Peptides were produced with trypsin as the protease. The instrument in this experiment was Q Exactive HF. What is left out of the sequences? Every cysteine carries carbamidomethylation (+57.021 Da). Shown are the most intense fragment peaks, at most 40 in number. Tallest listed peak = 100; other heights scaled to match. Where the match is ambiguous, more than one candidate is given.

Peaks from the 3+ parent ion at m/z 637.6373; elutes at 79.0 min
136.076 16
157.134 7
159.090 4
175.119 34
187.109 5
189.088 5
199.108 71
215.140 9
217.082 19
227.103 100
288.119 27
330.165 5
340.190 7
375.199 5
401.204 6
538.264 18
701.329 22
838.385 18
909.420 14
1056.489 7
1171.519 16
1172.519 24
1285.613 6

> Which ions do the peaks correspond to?
m/z 175.119: y1
m/z 375.199: y3
m/z 538.264: y4
m/z 701.329: y5
m/z 838.385: y6
m/z 909.420: y7
m/z 1056.489: y8
m/z 1171.519: y9
m/z 227.103: b2
m/z 340.190: b3
m/z 199.108: a2
m/z 189.088: int(SE-CO)
m/z 217.082: int(SE)
m/z 288.119: int(SEA)
m/z 330.165: int(EIS)
m/z 401.204: int(ISEA)
m/z 136.076: Imm-Y

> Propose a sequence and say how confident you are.
#1 PEISEAIDFAHYYAER - very high